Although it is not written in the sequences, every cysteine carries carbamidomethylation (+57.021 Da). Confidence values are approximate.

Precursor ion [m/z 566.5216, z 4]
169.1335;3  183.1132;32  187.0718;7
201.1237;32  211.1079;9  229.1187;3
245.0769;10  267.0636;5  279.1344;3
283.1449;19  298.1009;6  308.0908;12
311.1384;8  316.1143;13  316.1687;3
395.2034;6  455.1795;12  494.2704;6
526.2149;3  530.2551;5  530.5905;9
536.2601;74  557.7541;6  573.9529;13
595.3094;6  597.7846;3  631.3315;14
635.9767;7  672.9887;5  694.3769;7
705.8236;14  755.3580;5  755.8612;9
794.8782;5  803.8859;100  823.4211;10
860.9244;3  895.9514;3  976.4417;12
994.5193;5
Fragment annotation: 187.0718 [internal-DA], 201.1237 [a2], 211.1079 [b2-H2O], 229.1187 [b2], 245.0769 [internal-ED], 298.1009 [internal-EDA-H2O], 316.1143 [internal-EDA], 316.1687 [y5 2+], 395.2034 [y3], 455.1795 [b4-H2O], 494.2704 [y4], 526.2149 [b5-H2O], 536.2601 [y13 3+], 573.9529 [y14 3+], 597.7846 [y9 2+], 631.3315 [y5], 635.9767 [y16 3+], 705.8236 [y11 2+], 755.3580 [y12 2+], 755.8612 [y12 2+ iso1], 794.8782 [y13-H2O 2+], 803.8859 [y13 2+], 895.9514 [y15 2+]
Leading candidate: EVEDALPVTDREYDHVYGR
Chance of being right: 99%
Elemental formula: C98H147N27O35
Monoisotopic mass: 2262.0553 Da
Backbone bonds with an ion: 11 of 18
Order not shown by the fragments: E1-V2, T9-D10, R11-D14, Y17-R19

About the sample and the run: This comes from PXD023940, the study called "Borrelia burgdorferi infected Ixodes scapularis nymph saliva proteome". The sample: organism: Ixodes scapularis; material: saliva. Proteins were cut into peptides with trypsin. Spectra were acquired on Q Exactive.